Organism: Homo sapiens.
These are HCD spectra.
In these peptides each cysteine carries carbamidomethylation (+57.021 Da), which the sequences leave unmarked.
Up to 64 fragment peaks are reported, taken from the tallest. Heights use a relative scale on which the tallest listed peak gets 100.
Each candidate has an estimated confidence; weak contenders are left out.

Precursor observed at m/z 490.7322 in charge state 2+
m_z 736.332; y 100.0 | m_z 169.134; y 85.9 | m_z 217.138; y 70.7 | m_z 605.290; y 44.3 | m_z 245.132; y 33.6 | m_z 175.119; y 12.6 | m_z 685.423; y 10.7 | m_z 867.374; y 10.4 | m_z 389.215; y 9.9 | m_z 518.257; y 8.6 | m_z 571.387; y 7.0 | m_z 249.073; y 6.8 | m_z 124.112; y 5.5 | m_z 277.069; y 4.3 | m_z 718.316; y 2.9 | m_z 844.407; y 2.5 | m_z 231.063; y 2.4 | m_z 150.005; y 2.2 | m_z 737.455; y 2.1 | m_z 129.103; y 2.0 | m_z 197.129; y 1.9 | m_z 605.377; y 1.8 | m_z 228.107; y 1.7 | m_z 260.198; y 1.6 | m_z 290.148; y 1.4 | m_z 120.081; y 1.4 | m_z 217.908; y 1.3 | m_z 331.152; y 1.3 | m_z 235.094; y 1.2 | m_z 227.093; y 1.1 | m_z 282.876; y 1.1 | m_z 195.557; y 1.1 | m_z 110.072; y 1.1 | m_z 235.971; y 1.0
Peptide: LMMSEVDR (0.99)
Calculated mass: 979.4467 Da
Error: +3.2 ppm
Bond coverage: 7 of 7
Source protein: Disabled homolog 2-interacting protein (DAB2IP, Q5VWQ8)
Protein's organism: Homo sapiens
Neutral mass: 979.450 Da
What each peak is: 175.12 y1, 217.14 a2, 245.13 b2, 290.15 y2, 389.22 y3, 518.26 y4, 605.29 y5, 718.32 y6-H2O, 736.33 y6, 867.37 y7